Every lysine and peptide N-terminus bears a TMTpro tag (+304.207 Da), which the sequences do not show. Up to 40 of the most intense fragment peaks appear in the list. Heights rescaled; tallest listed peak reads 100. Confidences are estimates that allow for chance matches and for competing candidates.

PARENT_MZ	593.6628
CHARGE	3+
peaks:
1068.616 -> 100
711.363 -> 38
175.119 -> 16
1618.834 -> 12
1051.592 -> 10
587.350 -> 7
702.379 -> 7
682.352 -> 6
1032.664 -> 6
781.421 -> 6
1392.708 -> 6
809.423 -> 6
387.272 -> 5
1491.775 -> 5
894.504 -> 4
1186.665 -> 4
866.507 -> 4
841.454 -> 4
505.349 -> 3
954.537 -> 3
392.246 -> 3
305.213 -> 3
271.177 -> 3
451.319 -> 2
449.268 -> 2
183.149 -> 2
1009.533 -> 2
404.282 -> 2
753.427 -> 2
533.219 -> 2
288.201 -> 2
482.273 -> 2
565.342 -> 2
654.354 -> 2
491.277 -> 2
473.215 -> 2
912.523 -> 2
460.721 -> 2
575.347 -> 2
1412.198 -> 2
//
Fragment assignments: 175.119 (y1); 271.177 (y2-NH3); 288.201 (y2); 305.213 (cleaved tag); 387.272 (y3); 392.246 (b1); 449.268 (b2); 482.273 (int. DPLR); 587.350 (y5); 682.352 (int. PLRDAE); 702.379 (y6); 711.363 (b4); 841.454 (y7-NH3); 954.537 (y8-NH3); 1051.592 (y9-NH3); 1068.616 (y9); 1392.708 (b10); 1491.775 (b11)
ID: SGFDPLRDAEVLR
Confidence in the match: 99%
Other possibilities: none found
Molecular formula: C72[13C]7H128N20[15N]2O24 | Calculated mass: 1777.9647 Da | Intensity explained: 75% | Backbone bonds with an ion: 8 of 12 | Protein's organism: Mus musculus | Specificity: one end was not made by the enzyme | Stretches of unproven order: F3-D4, P5-R7, A9-E10

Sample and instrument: The sample was sourced from Mus musculus. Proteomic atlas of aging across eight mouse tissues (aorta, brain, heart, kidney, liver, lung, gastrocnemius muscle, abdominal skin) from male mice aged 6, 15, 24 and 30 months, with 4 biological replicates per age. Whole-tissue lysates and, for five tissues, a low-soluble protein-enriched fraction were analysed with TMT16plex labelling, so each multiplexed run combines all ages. Recorded for this sample: strain: C57BL/6J; genotype: wild type; mixed in run: ages 6, 15, 24 and 30 months. Digestion enzyme: trypsin. Instrument: Orbitrap Fusion Lumos.